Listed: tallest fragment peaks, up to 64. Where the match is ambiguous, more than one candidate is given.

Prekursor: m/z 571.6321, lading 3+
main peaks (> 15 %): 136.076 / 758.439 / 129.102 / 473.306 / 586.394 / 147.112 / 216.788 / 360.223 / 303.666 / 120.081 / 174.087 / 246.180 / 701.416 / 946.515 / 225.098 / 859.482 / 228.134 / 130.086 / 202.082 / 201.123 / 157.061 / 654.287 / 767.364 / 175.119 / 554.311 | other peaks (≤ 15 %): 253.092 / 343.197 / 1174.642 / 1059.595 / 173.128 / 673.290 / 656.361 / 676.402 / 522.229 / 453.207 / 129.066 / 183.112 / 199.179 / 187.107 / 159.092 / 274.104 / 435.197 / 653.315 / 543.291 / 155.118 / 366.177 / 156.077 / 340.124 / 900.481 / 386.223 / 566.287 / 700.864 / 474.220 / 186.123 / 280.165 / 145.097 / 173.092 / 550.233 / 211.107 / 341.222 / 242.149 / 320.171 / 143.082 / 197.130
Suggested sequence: NSLSHN[+0.9840]LSTGDLLNVK
Confidence in the match: probable, 90%
Close rivals: none close
Modifications: deamidation on N6
Chemical formula: C72H121N21O27
Theoretical neutral mass: 1711.8741 Da
Mass error: +0.2 ppm
Share of listed intensity explained: 63%
Bonds covered: 12 of 15
Species: Streptococcus mutans
Observed mass: 1711.874 Da
Residues whose order the peaks leave open: N1-S2, L3-H5
Ions assigned:
147.112 → y1
246.180 → y2
360.223 → y3
473.306 → y4
586.394 → y5
701.416 → y6
758.439 → y7
859.482 → y8
946.515 → y9
1059.595 → y10
1174.642 → y11
202.082 → b2
654.287 → b6
767.364 → b7
129.102 → y1-H2O
130.086 → y1-NH3
343.197 → y3-NH3
522.229 → b5-NH3
174.087 → a2
173.128 → int. SL-CO
183.112 → int. SL-H2O
201.123 → int. SL
225.098 → int. SH
228.134 → int. LN
253.092 → int. HN[+0.9840]
274.104 → int. TGD
340.124 → int. SHN[+0.9840]
366.177 → int. HN[+0.9840]L
453.207 → int. LSHN[+0.9840]

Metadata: The sample comes from Streptococcus mutans serotype C. Conditions of this sample: material: cytoplasmic membrane; medium: Terleckyj defined medium; genotype: wild type. For digestion, trypsin was used. These spectra were measured on Q Exactive HF.